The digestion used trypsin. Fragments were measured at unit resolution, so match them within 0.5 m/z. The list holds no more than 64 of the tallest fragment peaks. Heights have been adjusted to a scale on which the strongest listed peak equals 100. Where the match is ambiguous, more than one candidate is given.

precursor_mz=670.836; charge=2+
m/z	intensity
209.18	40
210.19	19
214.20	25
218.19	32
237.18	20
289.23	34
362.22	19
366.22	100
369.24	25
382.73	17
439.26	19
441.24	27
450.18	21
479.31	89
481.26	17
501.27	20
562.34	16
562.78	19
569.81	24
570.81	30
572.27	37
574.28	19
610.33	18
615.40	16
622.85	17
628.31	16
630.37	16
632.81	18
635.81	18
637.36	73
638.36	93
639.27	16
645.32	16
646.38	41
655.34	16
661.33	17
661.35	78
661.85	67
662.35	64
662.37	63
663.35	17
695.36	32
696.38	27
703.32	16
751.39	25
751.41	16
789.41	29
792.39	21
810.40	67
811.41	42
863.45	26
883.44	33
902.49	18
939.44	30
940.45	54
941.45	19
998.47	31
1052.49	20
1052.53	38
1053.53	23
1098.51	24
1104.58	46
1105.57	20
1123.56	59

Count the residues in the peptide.
The peptide is 12 residues long.

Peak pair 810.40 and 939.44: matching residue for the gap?
The step is 129.04; glutamate (E) has residue mass 129.04 and matches it.

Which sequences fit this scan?
1. HVEITDDEIAKA (very high, 99%)

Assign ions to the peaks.
218.19,y2
289.23,y3
646.38,y6
1104.58,y10
237.18,b2
366.22,b3
479.31,b4
695.36,b6
810.40,b7
939.44,b8
1052.53,b9
1123.56,b10
562.34,b5-H2O
792.39,b7-H2O
209.18,a2
661.35,precursor-H2O^2
811.41,b7+i
1053.53,b9+i

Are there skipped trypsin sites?
1, on the C-terminal side of K11.

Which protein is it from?
Adenylosuccinate lyase (ADE13, Q05911), residues 63 to 74.

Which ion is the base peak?
The signal at m/z 366.22 is annotated b3: the first 3 residues (HVE), charge 1+.

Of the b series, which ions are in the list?
b2, b3, b4, b6, b7, b8, b9 and b10.